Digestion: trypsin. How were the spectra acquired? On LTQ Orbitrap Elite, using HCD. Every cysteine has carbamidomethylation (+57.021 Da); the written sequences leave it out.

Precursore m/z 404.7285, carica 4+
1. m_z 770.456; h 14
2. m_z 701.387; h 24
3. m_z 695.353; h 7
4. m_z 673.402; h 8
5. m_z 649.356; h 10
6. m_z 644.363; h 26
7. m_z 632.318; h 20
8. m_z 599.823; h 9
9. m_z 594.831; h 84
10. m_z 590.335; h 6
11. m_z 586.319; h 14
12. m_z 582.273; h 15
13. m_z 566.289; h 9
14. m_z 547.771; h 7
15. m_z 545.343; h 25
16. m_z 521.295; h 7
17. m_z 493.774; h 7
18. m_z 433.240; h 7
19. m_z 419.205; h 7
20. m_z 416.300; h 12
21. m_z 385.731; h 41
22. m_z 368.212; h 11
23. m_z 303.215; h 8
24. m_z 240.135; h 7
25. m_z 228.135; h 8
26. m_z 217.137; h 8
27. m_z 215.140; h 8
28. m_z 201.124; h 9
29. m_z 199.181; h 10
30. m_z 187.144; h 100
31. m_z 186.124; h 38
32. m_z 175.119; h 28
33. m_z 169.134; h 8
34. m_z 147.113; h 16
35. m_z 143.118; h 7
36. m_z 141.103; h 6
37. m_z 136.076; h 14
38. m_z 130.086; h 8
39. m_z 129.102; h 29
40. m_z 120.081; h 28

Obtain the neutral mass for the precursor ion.
1614.885 Da; that is (m/z − 1.00728) times 4.

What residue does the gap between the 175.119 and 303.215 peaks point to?
The peaks are 128.096 apart, matching lysine (K) with residue mass 128.095.

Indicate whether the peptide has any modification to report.
None.

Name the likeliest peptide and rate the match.
TINVFRDPQEIKR, 99%

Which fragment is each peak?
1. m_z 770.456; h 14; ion y6
2. m_z 701.387; h 24; ion y11^2+
3. m_z 695.353; h 7; ion unknown
4. m_z 673.402; h 8; ion y5
5. m_z 649.356; h 10; ion unknown
6. m_z 644.363; h 26; ion y10^2+
7. m_z 632.318; h 20; ion unknown
8. m_z 599.823; h 9; ion unknown
9. m_z 594.831; h 84; ion y9^2+
10. m_z 590.335; h 6; ion unknown
11. m_z 586.319; h 14; ion y9-NH3^2+
12. m_z 582.273; h 15; ion unknown
13. m_z 566.289; h 9; ion unknown
14. m_z 547.771; h 7; ion unknown
15. m_z 545.343; h 25; ion y4
16. m_z 521.295; h 7; ion y8^2+
17. m_z 493.774; h 7; ion unknown
18. m_z 433.240; h 7; ion unknown
19. m_z 419.205; h 7; ion FRD internal
20. m_z 416.300; h 12; ion y3
21. m_z 385.731; h 41; ion y6^2+
22. m_z 368.212; h 11; ion unknown
23. m_z 303.215; h 8; ion y2
24. m_z 240.135; h 7; ion unknown
25. m_z 228.135; h 8; ion IN internal
26. m_z 217.137; h 8; ion unknown
27. m_z 215.140; h 8; ion b2
28. m_z 201.124; h 9; ion unknown
29. m_z 199.181; h 10; ion unknown
30. m_z 187.144; h 100; ion a2
31. m_z 186.124; h 38; ion unknown
32. m_z 175.119; h 28; ion y1
33. m_z 169.134; h 8; ion unknown
34. m_z 147.113; h 16; ion unknown
35. m_z 143.118; h 7; ion unknown
36. m_z 141.103; h 6; ion unknown
37. m_z 136.076; h 14; ion unknown
38. m_z 130.086; h 8; ion unknown
39. m_z 129.102; h 29; ion unknown
40. m_z 120.081; h 28; ion imm F

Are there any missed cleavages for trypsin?
2, C-terminal to R6 and K12.

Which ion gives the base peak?
m/z 187.144 = a2; the first 2 residues (TI), charge 1+, minus CO.

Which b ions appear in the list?
b2.

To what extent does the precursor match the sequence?
The expected m/z is 404.7283, making the error +0.4 ppm.